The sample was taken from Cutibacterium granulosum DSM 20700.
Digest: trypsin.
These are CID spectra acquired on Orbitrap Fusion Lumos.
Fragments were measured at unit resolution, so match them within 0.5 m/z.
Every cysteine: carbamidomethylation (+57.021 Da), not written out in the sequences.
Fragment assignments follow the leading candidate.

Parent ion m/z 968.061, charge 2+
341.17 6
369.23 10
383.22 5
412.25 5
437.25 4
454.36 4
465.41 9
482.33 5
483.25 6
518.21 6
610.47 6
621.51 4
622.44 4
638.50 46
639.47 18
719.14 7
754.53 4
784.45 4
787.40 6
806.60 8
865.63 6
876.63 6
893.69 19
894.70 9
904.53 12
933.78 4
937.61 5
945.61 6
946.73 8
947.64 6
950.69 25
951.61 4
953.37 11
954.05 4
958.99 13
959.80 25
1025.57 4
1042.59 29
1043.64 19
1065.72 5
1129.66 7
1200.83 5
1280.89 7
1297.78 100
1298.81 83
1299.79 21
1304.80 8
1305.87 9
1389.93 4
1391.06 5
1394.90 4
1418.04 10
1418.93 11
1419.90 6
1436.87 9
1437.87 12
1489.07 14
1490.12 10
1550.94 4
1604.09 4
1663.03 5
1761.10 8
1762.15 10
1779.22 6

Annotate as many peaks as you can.
369.23 → b4
454.36 → a5
482.33 → b5
518.21 → y6
610.47 → a6
621.51 → b6-NH3
638.50 → b6
639.47 → b6 isotope
787.40 → y9
806.60 → b8
865.63 → a9
876.63 → b9-NH3
893.69 → b9
894.70 → b9 isotope
945.61 → y11
958.99 → precursor-H2O++
1025.57 → y12-NH3
1042.59 → y12
1043.64 → y12 isotope
1129.66 → y13
1200.83 → y14
1297.78 → y15
1298.81 → y15 isotope
1304.80 → b14
1389.93 → a15
1418.04 → b15
1436.87 → y16-NH3
1489.07 → b16
1490.12 → b16 isotope
1663.03 → y18-NH3
1762.15 → y19-NH3
1779.22 → y19

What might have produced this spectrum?
1) GVVLLRPASPGTGVIAGGSAR (0.99)

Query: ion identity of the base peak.
The ion y15 gives the peak at m/z 1297.78; it corresponds to the last 15 residues (PASPGTGVIAGGSAR), charge 1+.

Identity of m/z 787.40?
The m/z 787.40 peak is y9, meaning the last 9 residues (GVIAGGSAR), charge 1+.